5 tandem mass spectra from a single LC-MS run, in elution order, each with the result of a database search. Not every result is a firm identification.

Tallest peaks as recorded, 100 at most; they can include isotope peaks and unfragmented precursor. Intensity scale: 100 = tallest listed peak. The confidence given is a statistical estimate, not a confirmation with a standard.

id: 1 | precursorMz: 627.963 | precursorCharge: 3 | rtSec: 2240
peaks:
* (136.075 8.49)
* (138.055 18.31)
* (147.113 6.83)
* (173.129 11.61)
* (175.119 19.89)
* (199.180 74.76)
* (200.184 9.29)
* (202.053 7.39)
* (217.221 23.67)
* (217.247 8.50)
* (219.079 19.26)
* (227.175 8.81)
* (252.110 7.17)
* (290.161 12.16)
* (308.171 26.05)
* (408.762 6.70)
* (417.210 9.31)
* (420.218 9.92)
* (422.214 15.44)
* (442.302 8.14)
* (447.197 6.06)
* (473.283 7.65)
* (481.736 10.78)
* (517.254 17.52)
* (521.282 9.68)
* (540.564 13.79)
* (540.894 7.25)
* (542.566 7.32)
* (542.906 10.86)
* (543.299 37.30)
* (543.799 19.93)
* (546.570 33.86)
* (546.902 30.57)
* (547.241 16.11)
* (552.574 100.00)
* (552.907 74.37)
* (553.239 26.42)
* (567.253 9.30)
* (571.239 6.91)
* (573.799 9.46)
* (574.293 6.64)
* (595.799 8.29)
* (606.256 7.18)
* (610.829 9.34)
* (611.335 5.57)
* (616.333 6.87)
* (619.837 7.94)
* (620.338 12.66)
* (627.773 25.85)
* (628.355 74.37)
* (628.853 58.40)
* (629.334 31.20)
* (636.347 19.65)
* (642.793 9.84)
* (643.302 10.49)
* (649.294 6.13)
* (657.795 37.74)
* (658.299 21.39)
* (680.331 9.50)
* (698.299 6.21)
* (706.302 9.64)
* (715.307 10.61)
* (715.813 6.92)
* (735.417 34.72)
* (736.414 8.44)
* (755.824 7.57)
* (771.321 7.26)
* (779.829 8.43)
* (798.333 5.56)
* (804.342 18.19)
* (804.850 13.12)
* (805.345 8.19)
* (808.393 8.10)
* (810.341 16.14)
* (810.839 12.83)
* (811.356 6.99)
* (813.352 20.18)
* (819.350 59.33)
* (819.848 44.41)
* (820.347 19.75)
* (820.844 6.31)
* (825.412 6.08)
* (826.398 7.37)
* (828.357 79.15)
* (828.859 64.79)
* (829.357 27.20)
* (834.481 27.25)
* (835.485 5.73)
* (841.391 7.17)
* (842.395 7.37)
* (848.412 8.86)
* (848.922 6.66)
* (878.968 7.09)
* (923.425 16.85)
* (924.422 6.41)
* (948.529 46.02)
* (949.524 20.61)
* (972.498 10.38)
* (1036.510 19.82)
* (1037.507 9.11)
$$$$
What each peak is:
* 175.119 = y_1
* 199.180 = a_2
* 200.184 = a_2 M+1
* 227.175 = b_2
* 422.214 = y_7^2+
* 552.574 = y_15^3+
* 552.907 = y_15^3+ M+1
* 553.239 = y_15^3+ M+2
* 706.302 = y_13-18^2+
* 715.307 = y_13^2+
* 715.813 = y_13^2+ M+1
* 771.321 = y_14-17^2+
* 779.829 = y_14^2+
* 819.350 = y_15-18^2+
* 819.848 = y_15-18^2+ M+1
* 820.347 = y_15-18^2+ M+2
* 820.844 = y_15-18^2+ M+3
* 825.412 = y_7-18
* 826.398 = y_7-17
* 828.357 = y_15^2+
* 828.859 = y_15^2+ M+1
* 829.357 = y_15^2+ M+2
Suggested sequence: LIPEDGPAAHSPEQVQR, carrying a calcium ion in place of two protons (+37.947 Da) at an undetermined site
Reliability: probable, 90%

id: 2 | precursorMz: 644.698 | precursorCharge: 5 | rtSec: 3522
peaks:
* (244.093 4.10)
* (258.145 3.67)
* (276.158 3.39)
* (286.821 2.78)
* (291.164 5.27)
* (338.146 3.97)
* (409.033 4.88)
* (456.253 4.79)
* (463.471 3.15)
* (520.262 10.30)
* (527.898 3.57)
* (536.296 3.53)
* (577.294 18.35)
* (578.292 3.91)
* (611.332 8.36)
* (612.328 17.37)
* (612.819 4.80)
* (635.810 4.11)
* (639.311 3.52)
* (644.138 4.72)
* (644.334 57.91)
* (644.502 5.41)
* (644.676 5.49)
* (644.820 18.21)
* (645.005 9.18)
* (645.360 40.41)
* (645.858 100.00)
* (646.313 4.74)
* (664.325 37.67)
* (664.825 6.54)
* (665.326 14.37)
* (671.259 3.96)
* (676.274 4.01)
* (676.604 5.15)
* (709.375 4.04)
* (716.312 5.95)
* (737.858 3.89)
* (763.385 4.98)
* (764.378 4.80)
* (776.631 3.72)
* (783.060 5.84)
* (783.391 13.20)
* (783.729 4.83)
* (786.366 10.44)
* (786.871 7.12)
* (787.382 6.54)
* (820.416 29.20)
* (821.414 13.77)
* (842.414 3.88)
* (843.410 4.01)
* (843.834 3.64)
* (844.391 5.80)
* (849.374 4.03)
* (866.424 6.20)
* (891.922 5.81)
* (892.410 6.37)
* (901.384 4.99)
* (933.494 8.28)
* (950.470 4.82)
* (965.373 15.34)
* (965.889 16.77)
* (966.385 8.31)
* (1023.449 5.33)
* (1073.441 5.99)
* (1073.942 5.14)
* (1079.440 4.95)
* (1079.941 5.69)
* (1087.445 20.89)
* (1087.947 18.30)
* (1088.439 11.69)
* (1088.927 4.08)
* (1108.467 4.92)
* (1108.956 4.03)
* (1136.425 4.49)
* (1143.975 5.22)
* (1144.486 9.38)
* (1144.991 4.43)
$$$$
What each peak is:
* 244.093 = b_3
* 291.164 = y_3
* 520.262 = y_6
* 577.294 = y_7
* 578.292 = y_7 M+1
* 646.313 = y_8-18
* 664.325 = y_8
* 665.326 = y_8 M+1
* 671.259 = b_7-18
* 763.385 = y_9
* 786.366 = y_17^2+
* 786.871 = y_17^2+ M+1
* 820.416 = y_10
* 821.414 = y_10 M+1
* 843.410 = y_18^2+
* 844.391 = y_25^3+
* 891.922 = y_19^2+
* 933.494 = y_11
* 965.373 = b_18^2+
* 1087.445 = b_20^2+
* 1087.947 = b_20^2+ M+1
* 1143.975 = b_21^2+
* 1144.486 = b_21^2+ M+1
* 1144.991 = b_21^2+ M+2
Suggested sequence: AGDSEQTLQNHQQPNGGEPFLIGVSGGTASGK, carrying a calcium ion in place of two protons (+37.947 Da) at an undetermined site
Reliability: possible, 40%

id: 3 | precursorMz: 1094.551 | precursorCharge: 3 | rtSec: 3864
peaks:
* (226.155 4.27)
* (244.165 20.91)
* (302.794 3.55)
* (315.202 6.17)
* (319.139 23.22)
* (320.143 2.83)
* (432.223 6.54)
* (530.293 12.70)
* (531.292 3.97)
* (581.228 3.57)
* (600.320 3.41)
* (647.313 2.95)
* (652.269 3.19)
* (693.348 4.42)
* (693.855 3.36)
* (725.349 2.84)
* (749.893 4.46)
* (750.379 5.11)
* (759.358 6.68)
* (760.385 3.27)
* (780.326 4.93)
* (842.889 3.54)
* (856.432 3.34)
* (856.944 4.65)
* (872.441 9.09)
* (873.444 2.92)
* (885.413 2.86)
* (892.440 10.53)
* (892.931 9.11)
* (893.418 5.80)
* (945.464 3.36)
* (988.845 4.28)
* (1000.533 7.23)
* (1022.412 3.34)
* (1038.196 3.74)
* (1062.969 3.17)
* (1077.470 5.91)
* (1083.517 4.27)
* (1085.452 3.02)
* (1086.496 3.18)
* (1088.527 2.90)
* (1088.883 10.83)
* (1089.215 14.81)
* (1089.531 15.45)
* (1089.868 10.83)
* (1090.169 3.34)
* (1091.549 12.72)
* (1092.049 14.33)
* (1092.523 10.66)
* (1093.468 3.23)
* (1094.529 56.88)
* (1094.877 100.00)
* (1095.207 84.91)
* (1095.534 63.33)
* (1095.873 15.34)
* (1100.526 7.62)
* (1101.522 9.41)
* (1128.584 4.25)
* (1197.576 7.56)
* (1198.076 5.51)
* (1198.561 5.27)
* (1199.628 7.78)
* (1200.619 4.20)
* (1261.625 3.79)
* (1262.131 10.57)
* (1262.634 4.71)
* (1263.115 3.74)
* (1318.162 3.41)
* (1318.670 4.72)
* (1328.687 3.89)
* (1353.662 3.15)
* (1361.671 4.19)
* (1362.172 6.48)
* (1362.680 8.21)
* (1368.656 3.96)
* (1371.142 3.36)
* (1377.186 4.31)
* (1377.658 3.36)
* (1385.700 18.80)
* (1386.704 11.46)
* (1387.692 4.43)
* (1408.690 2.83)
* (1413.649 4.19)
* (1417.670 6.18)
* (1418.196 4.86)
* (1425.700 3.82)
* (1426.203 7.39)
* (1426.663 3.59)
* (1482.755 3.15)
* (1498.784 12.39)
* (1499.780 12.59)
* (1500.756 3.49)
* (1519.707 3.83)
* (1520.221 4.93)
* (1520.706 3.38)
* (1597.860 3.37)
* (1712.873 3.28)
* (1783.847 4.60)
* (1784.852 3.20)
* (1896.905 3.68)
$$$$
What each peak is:
* 226.155 = y_2-18
* 244.165 = y_2
* 315.202 = y_3
* 319.139 = b_3
* 320.143 = b_3 M+1
* 432.223 = b_4
* 530.293 = y_5
* 531.292 = y_5 M+1
* 600.320 = y_11^2+
* 647.313 = b_6
* 693.348 = y_13^2+
* 693.855 = y_13^2+ M+1
* 749.893 = y_14^2+
* 759.358 = y_7
* 760.385 = b_7
* 842.889 = b_16^2+
* 856.432 = y_16^2+
* 872.441 = y_8
* 873.444 = y_8 M+1
* 892.440 = b_17^2+
* 1000.533 = y_9
* 1083.517 = b_10-17
* 1088.527 = precursor-18^3+
* 1088.883 = precursor-17^3+
* 1089.215 = precursor-17^3+ M+1
* 1091.549 = y_21^2+
* 1092.049 = y_21^2+ M+1
* 1100.526 = b_10
* 1101.522 = b_10 M+1
* 1128.584 = y_10
* 1197.576 = b_11
* 1199.628 = y_11
* 1261.625 = y_24^2+
* 1262.131 = b_24^2+
* 1262.634 = b_24^2+ M+1
* 1318.162 = y_25^2+
* 1318.670 = y_25^2+ M+1
* 1328.687 = y_12
* 1361.671 = y_26^2+
* 1362.172 = y_26^2+ M+1
* 1362.680 = y_26^2+ M+2
* 1368.656 = y_13-17
* 1385.700 = y_13
* 1386.704 = y_13 M+1
* 1425.700 = y_27^2+
* 1426.203 = y_27^2+ M+1
* 1498.784 = y_14
* 1499.780 = y_14 M+1
* 1519.707 = b_29^2+
* 1520.221 = b_29^2+ M+1
* 1597.860 = y_15
* 1783.847 = b_17
* 1784.852 = b_17 M+1
* 1896.905 = b_18
Suggested sequence: NGFIQSLKD(-h2o)DPSQSANVLGEAQKLNDSQAPK
Reliability: possible, 45%
Not ruled out: NGFIQSLKDD(-h2o)PSQSANVLGEAQKLNDSQAPK (possible, 45%)
Same sequence; the site is what is uncertain.

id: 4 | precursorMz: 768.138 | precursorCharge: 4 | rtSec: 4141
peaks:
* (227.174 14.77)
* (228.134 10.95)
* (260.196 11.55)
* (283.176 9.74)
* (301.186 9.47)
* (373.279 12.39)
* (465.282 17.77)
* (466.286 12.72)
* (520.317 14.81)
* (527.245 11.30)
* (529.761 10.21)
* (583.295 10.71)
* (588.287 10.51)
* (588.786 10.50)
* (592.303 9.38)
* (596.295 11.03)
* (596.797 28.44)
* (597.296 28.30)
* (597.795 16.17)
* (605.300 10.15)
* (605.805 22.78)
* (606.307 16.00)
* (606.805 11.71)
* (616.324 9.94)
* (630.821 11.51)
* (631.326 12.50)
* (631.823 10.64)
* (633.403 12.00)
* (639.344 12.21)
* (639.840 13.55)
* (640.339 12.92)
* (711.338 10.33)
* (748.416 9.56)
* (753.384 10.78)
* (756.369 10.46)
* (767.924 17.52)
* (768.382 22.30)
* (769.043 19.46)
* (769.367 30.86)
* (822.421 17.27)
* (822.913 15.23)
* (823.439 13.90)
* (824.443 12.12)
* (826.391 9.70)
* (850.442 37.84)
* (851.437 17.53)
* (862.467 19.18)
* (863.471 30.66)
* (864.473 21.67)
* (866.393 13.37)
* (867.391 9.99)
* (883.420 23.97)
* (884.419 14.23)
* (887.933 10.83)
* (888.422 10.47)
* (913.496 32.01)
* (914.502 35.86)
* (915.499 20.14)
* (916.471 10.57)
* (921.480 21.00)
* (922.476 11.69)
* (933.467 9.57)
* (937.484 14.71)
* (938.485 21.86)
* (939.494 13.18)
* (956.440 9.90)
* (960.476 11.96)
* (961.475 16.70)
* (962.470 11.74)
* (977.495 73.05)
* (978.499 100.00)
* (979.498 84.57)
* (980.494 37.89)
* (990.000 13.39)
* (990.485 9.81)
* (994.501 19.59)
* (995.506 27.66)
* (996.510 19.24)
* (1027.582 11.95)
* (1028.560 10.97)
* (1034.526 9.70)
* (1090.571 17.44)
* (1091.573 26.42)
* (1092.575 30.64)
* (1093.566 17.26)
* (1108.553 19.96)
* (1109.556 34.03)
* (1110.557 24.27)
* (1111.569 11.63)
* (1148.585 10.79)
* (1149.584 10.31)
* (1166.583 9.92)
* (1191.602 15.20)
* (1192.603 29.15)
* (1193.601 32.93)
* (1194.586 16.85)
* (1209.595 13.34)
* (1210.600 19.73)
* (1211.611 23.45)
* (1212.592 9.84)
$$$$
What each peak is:
* 529.761 = b_8^2+
* 592.303 = b_15^3+
* 616.324 = y_6
* 639.344 = y_12-18^2+
* 639.840 = y_12-18^2+ M+1
* 640.339 = y_12-18^2+ M+2
* 753.384 = y_7
* 822.421 = b_14^2+
* 850.442 = y_8
* 887.933 = b_15^2+
* 921.480 = y_9
* 922.476 = y_9 M+1
* 961.475 = b_16^2+
* 1148.585 = y_11
* 1149.584 = y_11 M+1
Suggested sequence: LKNRHS(ph)LEISSALNMFNIAPHGPDISK
Reliability: likely, 75%

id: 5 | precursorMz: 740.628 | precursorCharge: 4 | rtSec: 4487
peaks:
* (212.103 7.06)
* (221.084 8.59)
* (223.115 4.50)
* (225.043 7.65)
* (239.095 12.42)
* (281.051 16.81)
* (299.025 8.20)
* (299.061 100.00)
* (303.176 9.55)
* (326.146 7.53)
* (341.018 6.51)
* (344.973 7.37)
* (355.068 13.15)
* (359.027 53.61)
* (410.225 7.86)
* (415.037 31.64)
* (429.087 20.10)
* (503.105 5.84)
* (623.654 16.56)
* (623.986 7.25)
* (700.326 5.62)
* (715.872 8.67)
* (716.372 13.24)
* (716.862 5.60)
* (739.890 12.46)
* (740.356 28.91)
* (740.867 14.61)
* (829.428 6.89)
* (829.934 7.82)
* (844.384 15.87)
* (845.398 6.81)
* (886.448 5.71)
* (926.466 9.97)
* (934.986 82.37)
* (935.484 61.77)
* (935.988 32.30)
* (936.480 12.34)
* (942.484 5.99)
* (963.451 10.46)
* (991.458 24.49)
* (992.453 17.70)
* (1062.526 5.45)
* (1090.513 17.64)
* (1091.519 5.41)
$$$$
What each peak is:
* 623.654 = y_17^3+
* 623.986 = y_17^3+ M+1
* 700.326 = b_7
* 715.872 = y_13^2+
* 716.372 = y_13^2+ M+1
* 829.428 = y_15^2+
* 829.934 = y_15^2+ M+1
* 844.384 = b_9
* 886.448 = y_16^2+
* 926.466 = b_18-18^2+
* 934.986 = y_17^2+
* 935.484 = y_17^2+ M+1
* 935.988 = y_17^2+ M+2
* 963.451 = a_10
* 991.458 = b_10
* 992.453 = b_10 M+1
* 1062.526 = a_11
* 1090.513 = b_11
* 1091.519 = b_11 M+1
Suggested sequence: VRNASGDSGFVPNNILDIMRTPESGVGR picked at isotope +1
Reliability: probable, 90%
Modified residues: none | Matched intensity: 46%

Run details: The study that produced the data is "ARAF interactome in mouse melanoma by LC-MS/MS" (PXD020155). The origin of the sample is Mus musculus. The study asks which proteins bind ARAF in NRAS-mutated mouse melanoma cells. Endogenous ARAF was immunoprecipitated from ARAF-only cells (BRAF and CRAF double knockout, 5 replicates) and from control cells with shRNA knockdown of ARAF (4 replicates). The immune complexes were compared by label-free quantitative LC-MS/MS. The sample: strain: NRAS-mutated mouse melanoma cells; material: cultured melanoma cells; medium: HAM F-12 with 10% fetal bovine serum; extract: anti-ARAF immunoprecipitation, on-bead tryptic digest. Digestion was done with trypsin. Acquired on Q Exactive HF-X with HCD.